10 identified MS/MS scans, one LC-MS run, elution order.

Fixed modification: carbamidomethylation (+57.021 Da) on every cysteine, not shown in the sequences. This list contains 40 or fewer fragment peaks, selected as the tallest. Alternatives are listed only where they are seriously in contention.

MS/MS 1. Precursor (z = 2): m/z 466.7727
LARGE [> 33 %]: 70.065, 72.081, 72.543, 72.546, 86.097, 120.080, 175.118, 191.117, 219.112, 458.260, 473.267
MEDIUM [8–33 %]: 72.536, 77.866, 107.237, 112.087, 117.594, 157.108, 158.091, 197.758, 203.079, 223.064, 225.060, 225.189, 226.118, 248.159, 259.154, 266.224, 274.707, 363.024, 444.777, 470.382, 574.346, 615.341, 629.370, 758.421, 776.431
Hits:
#1 RFGGAIVGR [90%]
Cleavages seen: 3 of 8 | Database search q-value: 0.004 | Protein match: Coenzyme Q-binding protein COQ10 START domain-containing protein (NITMOv2_4138, A0A0K2GHU2) | Protein positions: 200-208 | Protein's organism: Nitrospira moscoviensis
Marked peaks: immonium V (72.081), immonium L/I (86.097), immonium R-NH3 (112.087), immonium F (120.080), y1-H2O (157.108), y1-NH3 (158.091), y1 (175.118), precursor-NH3++ (458.260), y7 (629.370), b8 (758.421), y8 (776.431)

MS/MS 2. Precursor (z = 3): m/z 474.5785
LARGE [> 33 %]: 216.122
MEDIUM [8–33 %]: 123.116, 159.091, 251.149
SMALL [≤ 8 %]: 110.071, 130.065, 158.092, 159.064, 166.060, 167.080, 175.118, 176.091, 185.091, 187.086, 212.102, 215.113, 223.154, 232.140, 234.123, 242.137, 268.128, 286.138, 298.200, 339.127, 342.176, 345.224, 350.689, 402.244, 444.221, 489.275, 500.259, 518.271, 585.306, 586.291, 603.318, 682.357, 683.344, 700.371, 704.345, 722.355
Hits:
#1 LHPSTWPNSGIGR [99%]
Cleavages seen: 8 of 12 | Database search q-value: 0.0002 | Protein match: Putative octaheme cytochrome c (NITMOv2_1281, A0A0K2GA08) | Protein positions: 187-199 | Protein's organism: Nitrospira moscoviensis
Marked peaks: immonium H (110.071), y1-NH3 (158.092), immonium W (159.091), y1 (175.118), y2-NH3 (215.113), a2 (223.154), y2 (232.140), b2 (251.149), internal-PST-H2O (268.128), internal-PST (286.138), y7-NH3++ (342.176), y3 (345.224), y7++ (350.689), y4 (402.244), y5 (489.275), b5-H2O (518.271), y6-H2O (585.306), y11++ (586.291), y6 (603.318), y7-H2O (682.357), y7-NH3 (683.344), y7 (700.371), b6-H2O (704.345), b6 (722.355)

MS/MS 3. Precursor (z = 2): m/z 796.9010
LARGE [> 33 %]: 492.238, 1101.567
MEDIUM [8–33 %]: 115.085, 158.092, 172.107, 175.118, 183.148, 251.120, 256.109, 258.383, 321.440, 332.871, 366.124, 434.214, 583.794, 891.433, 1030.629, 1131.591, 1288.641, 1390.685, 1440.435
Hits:
#1 MFGRPIVTQEQMR [90%]
Cleavages seen: 4 of 12 | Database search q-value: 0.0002 | Protein match: Hypoxanthine phosphoribosyltransferase (hpt, A0A0K2GBF0) | Protein positions: 4-16 | Protein's organism: Nitrospira moscoviensis
Marked peaks: y1-NH3 (158.092), y1 (175.118), a2 (251.120), y3 (434.214), b4 (492.238), y7 (891.433), y9 (1101.567)

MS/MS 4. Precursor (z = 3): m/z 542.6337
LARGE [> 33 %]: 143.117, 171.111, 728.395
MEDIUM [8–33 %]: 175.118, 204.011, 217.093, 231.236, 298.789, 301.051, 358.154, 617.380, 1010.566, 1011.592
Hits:
#1 AVAMSRPAGAPPVFVR [90%]
Cleavages seen: 4 of 15 | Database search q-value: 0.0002 | Protein match: histidine kinase (NITMOv2_0714, A0A0K2G890) | Protein positions: 143-158 | Protein's organism: Nitrospira moscoviensis
Marked peaks: a2 (143.117), b2 (171.111), y1 (175.118), y5 (617.380), y14++ (728.395), y10 (1010.566)

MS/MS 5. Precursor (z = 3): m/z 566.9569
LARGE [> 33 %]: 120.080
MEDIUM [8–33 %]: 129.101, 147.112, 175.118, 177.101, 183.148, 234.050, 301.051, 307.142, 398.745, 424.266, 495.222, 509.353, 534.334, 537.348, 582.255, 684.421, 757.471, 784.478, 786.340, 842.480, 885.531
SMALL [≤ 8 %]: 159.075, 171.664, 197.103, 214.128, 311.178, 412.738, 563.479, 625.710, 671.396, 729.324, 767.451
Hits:
#1 GRPILFTGAGFSSTCK [99%]
Cleavages seen: 12 of 15 | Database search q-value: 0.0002 | Protein match: Novel STAND NTPase 5 domain-containing protein (NITMOv2_0746, A0A0K2G995) | Protein positions: 32-47 | Protein's organism: Nitrospira moscoviensis
Marked peaks: immonium F (120.080), y1-H2O (129.101), y1 (147.112), internal-TG (159.075), b2-NH3 (197.103), b2 (214.128), y2 (307.142), b3 (311.178), b8-H2O++ (412.738), b4 (424.266), y4 (495.222), a5 (509.353), b5 (537.348), y5 (582.255), b6 (684.421), y6 (729.324), b7-H2O (767.451), y7 (786.340), b8 (842.480)

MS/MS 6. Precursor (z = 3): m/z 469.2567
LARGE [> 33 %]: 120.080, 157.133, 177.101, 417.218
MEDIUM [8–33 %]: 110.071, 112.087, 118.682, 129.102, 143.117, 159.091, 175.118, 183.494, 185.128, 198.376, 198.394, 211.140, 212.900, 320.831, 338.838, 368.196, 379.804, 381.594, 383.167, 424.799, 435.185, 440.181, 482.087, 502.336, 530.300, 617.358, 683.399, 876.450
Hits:
#1 KLLFMGGEIGQGR [90%]
Cleavages seen: 4 of 12 | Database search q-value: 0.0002 | Protein match: 1,4-alpha-glucan branching enzyme GlgB (glgB, A0A0K2GH17) | Protein positions: 481-493 | Protein's organism: Nitrospira moscoviensis
Marked peaks: immonium R-NH3 (112.087), immonium F (120.080), y1 (175.118), y4 (417.218), b4 (502.336), y5 (530.300), b8 (876.450)

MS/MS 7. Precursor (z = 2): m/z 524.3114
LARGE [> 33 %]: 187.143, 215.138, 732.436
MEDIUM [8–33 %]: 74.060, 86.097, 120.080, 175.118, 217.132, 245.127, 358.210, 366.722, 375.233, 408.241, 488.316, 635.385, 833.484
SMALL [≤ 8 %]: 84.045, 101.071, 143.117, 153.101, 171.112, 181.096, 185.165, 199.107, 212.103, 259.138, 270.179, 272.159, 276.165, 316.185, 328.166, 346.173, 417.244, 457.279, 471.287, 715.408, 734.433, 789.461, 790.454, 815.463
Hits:
#1 TLTPFLVTR [99%]
Cleavages seen: 7 of 8 | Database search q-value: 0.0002 | Protein match: Pup deamidase/depupylase (dop, A0A0K2GGI6) | Protein positions: 175-183 | Protein's organism: Nitrospira moscoviensis
Marked peaks: a1 (74.060), immonium L/I (86.097), immonium F (120.080), internal-TP-CO (171.112), y1 (175.118), internal-TP-H2O (181.096), a2 (187.143), internal-TP (199.107), b2 (215.138), internal-PF-CO (217.132), internal-PF (245.127), y2-NH3 (259.138), y2 (276.165), b3 (316.185), internal-TPF-H2O (328.166), internal-TPF (346.173), y3-NH3 (358.210), y6++ (366.722), y3 (375.233), y7-H2O++ (408.241), y7++ (417.244), internal-PFLV (457.279), y4-NH3 (471.287), y4 (488.316), y5 (635.385), y6-NH3 (715.408), y6 (732.436), y7 (833.484)

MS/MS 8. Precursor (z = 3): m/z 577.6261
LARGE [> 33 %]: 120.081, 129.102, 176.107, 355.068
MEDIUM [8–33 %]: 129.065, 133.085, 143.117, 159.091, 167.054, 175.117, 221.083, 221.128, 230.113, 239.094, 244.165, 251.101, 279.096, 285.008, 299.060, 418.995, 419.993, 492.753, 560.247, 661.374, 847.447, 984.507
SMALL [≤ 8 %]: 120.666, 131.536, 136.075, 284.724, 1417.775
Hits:
#1 FTQEQIHWLEMIR [90%]
Cleavages seen: 4 of 12 | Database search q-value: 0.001 | Protein match: Type III restriction protein res subunit (NITMOv2_1883, A0A0K2GBH7) | Protein positions: 883-895 | Protein's organism: Nitrospira moscoviensis
Marked peaks: immonium F (120.081), immonium W (159.091), y1 (175.117), a2 (221.128), y7++ (492.753), y5 (661.374), y6 (847.447), y7 (984.507)

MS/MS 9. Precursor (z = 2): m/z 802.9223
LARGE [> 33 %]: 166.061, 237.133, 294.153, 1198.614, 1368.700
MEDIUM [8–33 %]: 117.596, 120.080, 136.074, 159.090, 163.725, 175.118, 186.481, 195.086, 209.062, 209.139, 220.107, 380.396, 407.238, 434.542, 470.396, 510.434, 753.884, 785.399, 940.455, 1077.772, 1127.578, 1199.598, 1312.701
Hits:
#1 VHGIASALELFYER [90%]
Cleavages seen: 5 of 13 | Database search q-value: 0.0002 | Protein match: J domain-containing protein (NITMOv2_1030, A0A0K2G918) | Protein positions: 198-211 | Protein's organism: Nitrospira moscoviensis
Marked peaks: immonium F (120.080), immonium Y (136.074), y1 (175.118), internal-HG (195.086), a2 (209.139), b2 (237.133), b3 (294.153), b4 (407.238), y9 (1127.578), y10 (1198.614), y12 (1368.700)

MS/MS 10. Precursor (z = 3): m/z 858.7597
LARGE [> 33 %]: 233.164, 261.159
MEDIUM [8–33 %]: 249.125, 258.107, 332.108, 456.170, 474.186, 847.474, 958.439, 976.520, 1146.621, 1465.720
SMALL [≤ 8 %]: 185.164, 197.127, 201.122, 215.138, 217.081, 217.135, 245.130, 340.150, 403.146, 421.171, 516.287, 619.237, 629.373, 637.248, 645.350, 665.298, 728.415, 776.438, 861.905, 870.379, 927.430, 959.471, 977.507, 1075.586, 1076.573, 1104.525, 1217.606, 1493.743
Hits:
#1 IGGTMPAAMNAANEVAVEAFLNGGIR [90%]
Cleavages seen: 7 of 25 | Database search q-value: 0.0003 | Protein match: 1-deoxy-D-xylulose 5-phosphate reductoisomerase (dxr, A0A0K2GA35) | Protein positions: 315-340 | Protein's organism: Nitrospira moscoviensis
Marked peaks: y5 (516.287), y6 (629.373), y7 (776.438), y8 (847.474), y9 (976.520), y10 (1075.586), y11 (1146.621)

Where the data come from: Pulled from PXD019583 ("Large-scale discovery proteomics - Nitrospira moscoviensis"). Origin (species): Nitrospira moscoviensis. Experimental condition: run type: fraction series; strain: M-1; genome: NZ_CP011801.1; material: cells; medium: NOB mineral salts medium with nitrite; setting: membrane bioreactor, steady state; extract: soluble protein fraction, high pH reversed-phase fractionated; fraction: high pH fraction 7. Protein digestion was performed with trypsin. Tandem mass spectra were obtained on Q Exactive.